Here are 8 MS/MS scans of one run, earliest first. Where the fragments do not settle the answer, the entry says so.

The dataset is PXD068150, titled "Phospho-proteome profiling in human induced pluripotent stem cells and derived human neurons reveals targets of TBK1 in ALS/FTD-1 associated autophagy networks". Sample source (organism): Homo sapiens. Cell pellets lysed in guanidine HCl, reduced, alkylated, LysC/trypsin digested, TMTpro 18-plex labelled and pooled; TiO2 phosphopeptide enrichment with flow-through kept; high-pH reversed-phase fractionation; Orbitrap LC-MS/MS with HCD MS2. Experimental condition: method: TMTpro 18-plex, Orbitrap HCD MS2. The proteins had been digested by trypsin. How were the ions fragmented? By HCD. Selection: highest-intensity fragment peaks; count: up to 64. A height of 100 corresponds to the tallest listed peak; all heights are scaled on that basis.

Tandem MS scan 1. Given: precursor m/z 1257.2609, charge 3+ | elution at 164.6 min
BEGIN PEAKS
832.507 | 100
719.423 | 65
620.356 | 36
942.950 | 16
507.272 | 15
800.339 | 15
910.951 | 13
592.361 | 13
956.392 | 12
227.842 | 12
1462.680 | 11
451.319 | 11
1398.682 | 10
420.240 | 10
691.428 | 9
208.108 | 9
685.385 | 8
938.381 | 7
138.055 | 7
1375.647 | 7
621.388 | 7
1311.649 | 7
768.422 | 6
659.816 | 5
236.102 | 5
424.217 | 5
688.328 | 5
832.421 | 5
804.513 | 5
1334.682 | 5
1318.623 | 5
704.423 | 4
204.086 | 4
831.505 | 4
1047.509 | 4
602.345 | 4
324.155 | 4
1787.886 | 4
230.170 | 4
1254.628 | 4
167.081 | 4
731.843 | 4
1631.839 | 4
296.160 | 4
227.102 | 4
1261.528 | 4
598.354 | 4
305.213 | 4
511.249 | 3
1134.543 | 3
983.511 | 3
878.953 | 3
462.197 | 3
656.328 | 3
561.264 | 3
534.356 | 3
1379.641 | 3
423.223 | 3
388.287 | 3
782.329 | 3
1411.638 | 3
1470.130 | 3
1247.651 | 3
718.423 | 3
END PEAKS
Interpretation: [+304.2071]-DSLVLPPTQSSSDSS[+79.9663]PPEVSGPSSSQM[+15.9949]SM[+15.9949]K[+304.2071]
Probability correct: 75%
Could also be: [+304.2071]-DSLVLPPTQSSSDS[+79.9663]SPPEVSGPSSSQM[+15.9949]SM[+15.9949]K[+304.2071] (confidence 15%)
These differ only in where the modification sits.
Observed mass: 3768.761 Da
Peaks accounted for (first sequence):
int(PE) 227.102
int(PPT) 296.160
intact tag 305.213
int(PPE) 324.155
b1 420.240
int(PPEV) 423.223
int(PPTQ) 424.217
y1 451.319
b2 507.272
int(PPTQS) 511.249
y2-CH4SO 534.356
a3 592.361
y2 598.354
b3-H2O 602.345
b3 620.356
y3-CH4SO 621.388
y10-CH4SO++ 656.328
y9++ 659.816
y3 685.385
y10++ 688.328
a4 691.428
b4 719.423
y11++ 731.843
y4-CH4SO 768.422
a5 804.513
y4 832.421
b5 832.507
y15-CH4SO++ 910.951
y15++ 942.950
y6-CH4SO 983.511
y6 1047.509
y7 1134.543
y9-CH4SO 1254.628
y10-CH4SO 1311.649
y9 1318.623
y10 1375.647
y11-CH4SO 1398.682
y11 1462.680
b13 1631.839
b15-H3PO4 1787.886

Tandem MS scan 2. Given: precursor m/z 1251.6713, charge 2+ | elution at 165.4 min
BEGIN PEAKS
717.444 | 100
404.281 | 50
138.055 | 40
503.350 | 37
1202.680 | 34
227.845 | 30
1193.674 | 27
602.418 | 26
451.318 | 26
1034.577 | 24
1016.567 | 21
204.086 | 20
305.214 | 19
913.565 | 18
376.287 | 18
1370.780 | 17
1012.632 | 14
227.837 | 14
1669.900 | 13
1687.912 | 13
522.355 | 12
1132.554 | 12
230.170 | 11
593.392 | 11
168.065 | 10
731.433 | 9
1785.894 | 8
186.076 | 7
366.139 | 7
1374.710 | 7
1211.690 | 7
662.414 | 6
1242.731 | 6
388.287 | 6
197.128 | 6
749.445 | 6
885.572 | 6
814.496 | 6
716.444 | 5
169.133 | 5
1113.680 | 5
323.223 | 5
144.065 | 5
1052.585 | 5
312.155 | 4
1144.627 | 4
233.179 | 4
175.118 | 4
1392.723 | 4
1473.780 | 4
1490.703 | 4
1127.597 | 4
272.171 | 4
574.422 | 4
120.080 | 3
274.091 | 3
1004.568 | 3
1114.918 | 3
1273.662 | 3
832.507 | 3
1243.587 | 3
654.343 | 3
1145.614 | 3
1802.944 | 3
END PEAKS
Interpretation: [+304.2071]-VVVDPVVTEQPSTSS[+79.9663]AAK[+304.2071]
Probability correct: 85%
Could also be: [+304.2071]-VVVDPVVTEQPSTS[+79.9663]SAAK[+304.2071] (confidence 10%)
These differ only in where the modification sits.
Explained intensity: 63%
Observed mass: 2501.328 Da
Peaks accounted for (first sequence):
int(PV-CO) 169.133
int(PV) 197.128
intact tag 305.214
int(VDP) 312.155
a1 376.287
b1 404.281
y1 451.318
b2 503.350
y2 522.355
a3 574.422
y3 593.392
b3 602.418
int(PVVTEQ) 654.343
y4-H3PO4 662.414
b4 717.444
y5-H3PO4 749.445
b5 814.496
a6 885.572
b6 913.565
b7 1012.632
y8-H3PO4 1034.577
b8 1113.680
y8 1132.554
prec-H3PO4++ 1202.680
b9 1242.731
y9-NH3 1243.587
b10 1370.780
y11-H3PO4 1392.723
y11 1490.703
y14-H3PO4 1687.912
y14 1785.894
y15-H3PO4 1802.944

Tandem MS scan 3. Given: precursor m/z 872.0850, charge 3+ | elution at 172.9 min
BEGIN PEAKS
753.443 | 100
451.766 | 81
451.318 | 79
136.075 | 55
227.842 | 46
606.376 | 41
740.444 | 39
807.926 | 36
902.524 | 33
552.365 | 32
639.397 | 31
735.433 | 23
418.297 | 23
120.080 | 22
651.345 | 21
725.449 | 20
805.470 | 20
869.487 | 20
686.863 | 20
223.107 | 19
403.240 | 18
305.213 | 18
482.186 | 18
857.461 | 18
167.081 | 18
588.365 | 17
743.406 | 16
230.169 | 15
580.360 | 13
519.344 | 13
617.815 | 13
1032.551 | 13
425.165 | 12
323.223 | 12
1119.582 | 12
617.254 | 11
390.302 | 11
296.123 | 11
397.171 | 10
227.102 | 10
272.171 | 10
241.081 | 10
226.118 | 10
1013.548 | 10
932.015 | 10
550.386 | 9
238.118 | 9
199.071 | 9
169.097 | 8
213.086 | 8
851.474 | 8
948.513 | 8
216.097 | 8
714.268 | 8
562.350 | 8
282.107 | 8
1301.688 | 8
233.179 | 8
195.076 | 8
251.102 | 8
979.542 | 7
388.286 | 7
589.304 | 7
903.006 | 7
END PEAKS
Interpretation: [+304.2071]-ITSFPES[+79.9663]EGYSYETSTK[+304.2071]
Probability correct: 99%
Explained intensity: 50%
Observed mass: 2613.233 Da
Peaks accounted for:
Imm-F 120.080
Imm-Y 136.075
int(YS-CO) 223.107
int(PE) 227.102
int(YS) 251.102
intact tag 305.213
a1 390.302
b1 418.297
y1 451.318
b2 519.344
y2 552.365
b3-H2O 588.365
b3 606.376
y3 639.397
a4 725.449
b4-H2O 735.433
y4 740.444
b4 753.443
y5-H2O 851.474
y5 869.487
b6 979.542
y6 1032.551
y7 1119.582

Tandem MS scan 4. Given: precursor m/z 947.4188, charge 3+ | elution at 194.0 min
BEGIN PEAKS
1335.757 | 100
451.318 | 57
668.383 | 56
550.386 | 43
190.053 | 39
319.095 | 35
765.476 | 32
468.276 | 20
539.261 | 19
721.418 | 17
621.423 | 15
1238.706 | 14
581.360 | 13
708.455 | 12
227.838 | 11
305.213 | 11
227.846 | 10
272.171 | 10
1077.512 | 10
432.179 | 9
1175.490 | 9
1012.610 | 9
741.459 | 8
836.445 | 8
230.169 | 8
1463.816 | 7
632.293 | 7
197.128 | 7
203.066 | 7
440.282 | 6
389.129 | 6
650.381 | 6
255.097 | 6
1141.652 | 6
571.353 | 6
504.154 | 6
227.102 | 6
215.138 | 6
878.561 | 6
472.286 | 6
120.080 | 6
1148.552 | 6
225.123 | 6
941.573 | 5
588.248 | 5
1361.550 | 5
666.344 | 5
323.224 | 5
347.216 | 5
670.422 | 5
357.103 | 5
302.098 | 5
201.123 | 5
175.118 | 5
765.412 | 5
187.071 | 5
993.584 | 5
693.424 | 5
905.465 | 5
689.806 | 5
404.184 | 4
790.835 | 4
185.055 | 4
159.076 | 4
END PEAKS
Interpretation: [+304.2071]-YLS[+79.9663]ADS[+79.9663]GDADDSDADLGSAVK[+304.2071]
Probability correct: 99%
Explained intensity: 35%
Observed mass: 2839.235 Da
Peaks accounted for:
int(DAD) 302.098
intact tag 305.213
int(ADDS) 389.129
a1 440.282
y1 451.318
b1 468.276
y2 550.386
b2 581.360
y3 621.423
b3-H3PO4 650.381
y4 708.455
b4-H3PO4 721.418
y5 765.476
b5-H3PO4 836.445
y6 878.561
y7 993.584
b8-H3PO4 1175.490
b10-H3PO4 1361.550

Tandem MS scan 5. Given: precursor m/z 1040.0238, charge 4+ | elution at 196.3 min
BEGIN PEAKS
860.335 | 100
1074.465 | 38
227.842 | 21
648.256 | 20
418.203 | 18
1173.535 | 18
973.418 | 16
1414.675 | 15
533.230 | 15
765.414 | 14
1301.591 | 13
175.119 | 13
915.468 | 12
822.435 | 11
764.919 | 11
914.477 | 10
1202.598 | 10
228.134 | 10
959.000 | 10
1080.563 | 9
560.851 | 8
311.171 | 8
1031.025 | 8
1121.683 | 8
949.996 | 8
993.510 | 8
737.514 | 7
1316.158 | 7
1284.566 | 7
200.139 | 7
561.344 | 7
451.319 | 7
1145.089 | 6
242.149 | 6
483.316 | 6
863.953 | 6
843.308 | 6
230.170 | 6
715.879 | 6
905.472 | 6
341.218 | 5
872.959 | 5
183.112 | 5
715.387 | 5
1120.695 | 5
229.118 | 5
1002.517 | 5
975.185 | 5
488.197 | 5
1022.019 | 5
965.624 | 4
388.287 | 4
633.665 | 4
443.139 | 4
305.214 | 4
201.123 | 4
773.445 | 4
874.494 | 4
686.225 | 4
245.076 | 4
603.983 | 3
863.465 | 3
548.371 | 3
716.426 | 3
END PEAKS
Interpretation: [+304.2071]-K[+304.2071]INSS[+79.9663]PNVNTTASGVEDLNIIQVTIPDDDNER
Probability correct: 70%
Could also be: [+304.2071]-K[+304.2071]INS[+79.9663]SPNVNTTASGVEDLNIIQVTIPDDDNER (confidence 20%)
These differ only in where the modification sits.
Observed mass: 4156.066 Da
Peaks accounted for (first sequence):
y1 175.119
int(VT-H2O) 183.112
int(IN-CO) 200.139
int(VT) 201.123
int(IN) 228.134
int(VE) 229.118
int(IQ) 242.149
int(ED) 245.076
intact tag 305.214
int(PNV) 311.171
int(LNI) 341.218
y3 418.203
int(PDDD) 443.139
y4 533.230
b5-H3PO4++ 560.851
y5 648.256
int(PDDDNE) 686.225
b7++ 715.387
b1 737.514
b8++ 764.919
b8++ iso1 765.414
y7-NH3 843.308
y7 860.335
b10-H2O++ 863.465
b10-NH3++ 863.953
b11-NH3++ 914.477
b12-NH3++ 949.996
y8 973.418
b13-NH3++ 993.510
b14-NH3++ 1022.019
y9 1074.465
b5-H3PO4 1120.695
y10 1173.535
y11-NH3 1284.566
y11 1301.591
y12 1414.675

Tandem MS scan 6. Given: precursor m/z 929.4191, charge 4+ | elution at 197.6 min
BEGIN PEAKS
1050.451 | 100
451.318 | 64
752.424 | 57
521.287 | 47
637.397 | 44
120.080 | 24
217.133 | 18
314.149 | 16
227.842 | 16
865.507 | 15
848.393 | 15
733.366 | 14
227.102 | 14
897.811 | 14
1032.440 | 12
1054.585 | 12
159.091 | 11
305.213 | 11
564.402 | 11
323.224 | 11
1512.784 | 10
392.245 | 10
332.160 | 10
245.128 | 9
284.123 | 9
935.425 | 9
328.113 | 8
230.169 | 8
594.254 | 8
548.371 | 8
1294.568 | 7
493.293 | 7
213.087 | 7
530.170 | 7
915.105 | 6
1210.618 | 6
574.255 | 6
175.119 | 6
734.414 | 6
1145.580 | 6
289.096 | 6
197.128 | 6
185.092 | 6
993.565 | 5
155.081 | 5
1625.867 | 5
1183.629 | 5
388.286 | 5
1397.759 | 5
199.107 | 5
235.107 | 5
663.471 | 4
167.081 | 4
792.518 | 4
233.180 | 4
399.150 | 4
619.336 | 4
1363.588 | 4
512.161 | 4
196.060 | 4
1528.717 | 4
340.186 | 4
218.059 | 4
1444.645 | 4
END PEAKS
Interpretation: [+304.2071]-SEPDDSDPFSFDGPEIM[+15.9949]GC[+57.0215]TGC[+57.0215]QIDWK[+304.2071]
Probability correct: 99%
Explained intensity: 78%
Observed mass: 3713.647 Da
Peaks accounted for:
Imm-F 120.080
int(GP) 155.081
Imm-W 159.091
int(PD-CO) 185.092
int(EP-CO) 199.107
int(PD) 213.087
int(PF-CO) 217.133
int(GC[+57.0215]) 218.059
int(EP) 227.102
int(FS) 235.107
int(PF) 245.128
int(GPE) 284.123
int(C[+57.0215]Q) 289.096
intact tag 305.213
int(PFS-H2O) 314.149
int(PDD) 328.113
int(PFS) 332.160
int(PEI) 340.186
b1 392.245
int(DGPE) 399.150
y1 451.318
a2 493.293
b2 521.287
int(PDDSD) 530.170
int(PFSFD) 594.254
y2 637.397
b4 733.366
y3-H2O 734.414
y3 752.424
b5 848.393
y4 865.507
b6 935.425
y5 993.565
b7-H2O 1032.440
b7 1050.451
y7 1210.618
b9 1294.568
b10-H2O 1363.588
y10 1528.717

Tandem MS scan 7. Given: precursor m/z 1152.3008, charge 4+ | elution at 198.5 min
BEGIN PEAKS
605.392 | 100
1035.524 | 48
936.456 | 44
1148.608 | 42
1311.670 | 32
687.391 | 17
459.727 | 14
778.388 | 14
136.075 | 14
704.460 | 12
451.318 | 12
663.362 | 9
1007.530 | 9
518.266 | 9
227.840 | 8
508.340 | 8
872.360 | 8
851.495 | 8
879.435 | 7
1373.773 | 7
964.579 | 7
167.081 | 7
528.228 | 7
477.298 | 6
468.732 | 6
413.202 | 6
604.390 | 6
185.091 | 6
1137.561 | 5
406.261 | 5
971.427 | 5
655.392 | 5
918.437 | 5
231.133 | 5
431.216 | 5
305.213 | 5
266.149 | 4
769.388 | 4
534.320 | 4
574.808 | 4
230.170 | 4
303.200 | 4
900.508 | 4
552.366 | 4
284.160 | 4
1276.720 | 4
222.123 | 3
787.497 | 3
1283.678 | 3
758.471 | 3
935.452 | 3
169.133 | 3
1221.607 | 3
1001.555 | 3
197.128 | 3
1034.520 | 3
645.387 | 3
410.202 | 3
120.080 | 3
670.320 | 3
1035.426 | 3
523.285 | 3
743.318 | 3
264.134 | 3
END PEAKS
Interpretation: [+304.2071]-TAGEDTGVIYPSVEDSQEVC[+57.0215]TTSFSTS[+79.9663]PPSQLM[+15.9949]VPGK[+304.2071]
Probability correct: 30%
Could also be: [+304.2071]-TAGEDTGVIYPS[+79.9663]VEDSQEVC[+57.0215]TTSFSTSPPSQLM[+15.9949]VPGK[+304.2071] (confidence 15%); [+304.2071]-TAGEDTGVIYPSVEDS[+79.9663]QEVC[+57.0215]TTSFSTSPPSQLM[+15.9949]VPGK[+304.2071] (confidence 15%); [+304.2071]-TAGEDTGVIYPSVEDSQEVC[+57.0215]TTSFS[+79.9663]TSPPSQLM[+15.9949]VPGK[+304.2071] (confidence 10%)
These differ only in where the modification sits.
Observed mass: 4605.174 Da
Peaks accounted for (first sequence):
Imm-F 120.080
Imm-Y 136.075
int(PS-H2O) 167.081
int(VP-CO) 169.133
int(PS) 185.091
int(VP) 197.128
int(PSV-H2O) 266.149
int(PSV) 284.160
y3++ 303.200
intact tag 305.213
b1 406.261
int(PPSQ) 410.202
int(PSVE) 413.202
y1 451.318
b2 477.298
y2 508.340
int(PPSQL) 523.285
int(PSVED) 528.228
b3 534.320
y3 605.392
y10-CH4SO++ 655.392
b4 663.362
int(PPSQLM[+15.9949]) 670.320
y10++ 687.391
y4 704.460
b5 778.388
y5-CH4SO 787.497
y5 851.495
b6 879.435
b7 936.456
y6 964.579
a8 1007.530
b8 1035.524
b9 1148.608
y9 1276.720
a10 1283.678
b10 1311.670
y10 1373.773

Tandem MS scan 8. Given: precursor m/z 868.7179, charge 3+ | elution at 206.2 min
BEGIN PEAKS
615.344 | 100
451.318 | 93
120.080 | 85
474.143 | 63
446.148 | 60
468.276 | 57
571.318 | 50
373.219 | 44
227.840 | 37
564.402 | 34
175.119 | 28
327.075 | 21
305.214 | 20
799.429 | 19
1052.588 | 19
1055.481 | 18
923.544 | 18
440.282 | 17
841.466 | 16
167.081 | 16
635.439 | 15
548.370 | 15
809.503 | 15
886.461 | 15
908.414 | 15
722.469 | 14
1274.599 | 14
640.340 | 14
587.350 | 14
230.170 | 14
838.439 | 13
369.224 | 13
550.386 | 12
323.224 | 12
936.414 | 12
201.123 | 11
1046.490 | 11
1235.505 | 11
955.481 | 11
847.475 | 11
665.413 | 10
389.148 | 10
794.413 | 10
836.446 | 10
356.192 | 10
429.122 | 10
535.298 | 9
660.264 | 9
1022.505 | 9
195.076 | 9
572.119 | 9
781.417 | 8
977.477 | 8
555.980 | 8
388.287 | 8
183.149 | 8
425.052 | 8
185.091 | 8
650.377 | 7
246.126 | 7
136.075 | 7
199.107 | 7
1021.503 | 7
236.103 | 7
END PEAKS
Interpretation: [+304.2071]-YFPSSC[+57.0215]LDLNS[+79.9663]PTS[+79.9663]PTPTR
Probability correct: 98%
Explained intensity: 46%
Observed mass: 2603.132 Da
Peaks accounted for:
Imm-F 120.080
Imm-Y 136.075
int(PS-H2O) 167.081
y1 175.119
int(PS) 185.091
int(PT) 199.107
intact tag 305.214
y3-NH3 356.192
y3 373.219
int(C[+57.0215]LD) 389.148
a1 440.282
b1 468.276
y5 571.318
a2 587.350
b2 615.344
y6-H3PO4 640.340
int(PSSC[+57.0215]LD) 660.264
b4-H2O 781.417
b4 799.429
y8-H3PO4 838.439
b5 886.461
y8 936.414
b6 1046.490
b8 1274.599